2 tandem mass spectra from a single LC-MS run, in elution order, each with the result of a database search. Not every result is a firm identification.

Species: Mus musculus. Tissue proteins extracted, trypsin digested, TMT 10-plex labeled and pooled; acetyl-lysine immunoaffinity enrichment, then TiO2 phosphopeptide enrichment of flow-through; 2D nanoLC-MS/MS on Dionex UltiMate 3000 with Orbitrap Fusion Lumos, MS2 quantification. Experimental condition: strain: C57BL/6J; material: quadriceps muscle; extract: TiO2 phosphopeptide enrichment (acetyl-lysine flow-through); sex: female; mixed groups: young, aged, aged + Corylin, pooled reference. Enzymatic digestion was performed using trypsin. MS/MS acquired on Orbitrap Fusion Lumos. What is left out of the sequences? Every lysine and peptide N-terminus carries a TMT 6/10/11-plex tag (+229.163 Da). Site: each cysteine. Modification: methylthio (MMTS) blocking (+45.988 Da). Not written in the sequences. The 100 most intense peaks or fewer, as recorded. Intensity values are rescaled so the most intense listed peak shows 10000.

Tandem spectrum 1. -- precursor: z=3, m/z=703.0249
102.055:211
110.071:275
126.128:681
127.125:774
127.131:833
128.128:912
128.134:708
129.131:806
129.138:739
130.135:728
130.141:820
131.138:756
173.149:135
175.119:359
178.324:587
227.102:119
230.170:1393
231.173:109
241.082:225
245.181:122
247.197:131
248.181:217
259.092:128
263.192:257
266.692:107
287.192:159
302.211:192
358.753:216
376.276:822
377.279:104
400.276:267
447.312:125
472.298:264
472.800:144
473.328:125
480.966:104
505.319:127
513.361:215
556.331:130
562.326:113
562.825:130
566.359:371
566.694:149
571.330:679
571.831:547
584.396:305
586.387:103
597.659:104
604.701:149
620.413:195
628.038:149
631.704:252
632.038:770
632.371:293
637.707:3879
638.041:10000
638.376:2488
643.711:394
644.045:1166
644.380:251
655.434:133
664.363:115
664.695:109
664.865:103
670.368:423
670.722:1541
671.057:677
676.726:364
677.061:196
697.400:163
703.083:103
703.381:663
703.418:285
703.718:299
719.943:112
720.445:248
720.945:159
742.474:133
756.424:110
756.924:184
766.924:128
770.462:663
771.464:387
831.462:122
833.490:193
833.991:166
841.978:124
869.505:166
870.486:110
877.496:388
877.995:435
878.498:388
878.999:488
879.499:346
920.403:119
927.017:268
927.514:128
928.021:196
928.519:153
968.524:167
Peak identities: 175.119: y1; 266.692: y2 2+; 302.211: y3 2+; 358.753: y4 2+; 287.192: b1; 400.276: b2; 513.361: b3; 584.396: b4; 655.434: b5; 770.462: b6; 586.387: y3-NH3; 472.298: y7-H3PO4 2+; 968.524: b8-H3PO4; 670.368: precursor-H3PO4 3+; 102.055: Imm-E; 230.170: intact tag; 126.128: reporter; 127.125: reporter; 127.131: reporter; 128.128: reporter; 128.134: reporter; 129.131: reporter; 129.138: reporter; 130.135: reporter; 130.141: reporter; 131.138: reporter; 231.173: intact tag iso1; 472.800: y7-H3PO4 2+ iso1; 771.464: b6 iso1
Assignment: GILAADES(ph)TGS(ph)IAKR - 60%; else GILAADES(ph)T(ph)GSIAKR - 30%
These differ only in where the modification sits.

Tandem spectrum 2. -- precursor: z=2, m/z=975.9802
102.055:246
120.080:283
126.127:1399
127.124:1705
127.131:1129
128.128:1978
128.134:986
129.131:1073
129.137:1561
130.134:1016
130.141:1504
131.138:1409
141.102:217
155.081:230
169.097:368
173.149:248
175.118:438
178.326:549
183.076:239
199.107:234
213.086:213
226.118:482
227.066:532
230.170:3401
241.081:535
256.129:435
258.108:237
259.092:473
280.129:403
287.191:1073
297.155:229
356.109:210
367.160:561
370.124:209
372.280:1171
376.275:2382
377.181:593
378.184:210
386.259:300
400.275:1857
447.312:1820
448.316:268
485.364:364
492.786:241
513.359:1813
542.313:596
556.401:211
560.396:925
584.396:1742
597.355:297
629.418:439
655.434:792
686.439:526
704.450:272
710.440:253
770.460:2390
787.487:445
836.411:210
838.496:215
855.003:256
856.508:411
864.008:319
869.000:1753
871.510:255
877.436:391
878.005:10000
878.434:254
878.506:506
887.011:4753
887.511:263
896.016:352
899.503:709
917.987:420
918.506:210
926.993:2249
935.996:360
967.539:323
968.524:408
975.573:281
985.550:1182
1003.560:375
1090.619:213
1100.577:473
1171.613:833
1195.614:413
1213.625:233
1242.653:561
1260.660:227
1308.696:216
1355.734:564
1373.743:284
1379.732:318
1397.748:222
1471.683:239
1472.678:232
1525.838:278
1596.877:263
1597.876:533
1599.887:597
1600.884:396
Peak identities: 376.275: y1; 447.312: y2; 560.396: y3; 287.191: b1; 400.275: b2; 513.359: b3; 584.396: b4; 655.434: b5; 770.460: b6; 899.503: b7; 629.418: y4-H3PO4; 686.439: y5-H3PO4; 787.487: y6-H3PO4; 968.524: b8-H3PO4; 372.280: a2; 485.364: a3; 556.401: a4; 871.510: a7; 926.993: precursor-H3PO4 2+; 258.108: internal AAD; 102.055: Imm-E; 230.170: intact tag; 126.127: reporter; 127.124: reporter; 127.131: reporter; 128.128: reporter; 128.134: reporter; 129.131: reporter; 129.137: reporter; 130.134: reporter; 130.141: reporter; 131.138: reporter; 448.316: y2 iso1
Assignment: GILAADES(ph)TGS(ph)IAK - 95%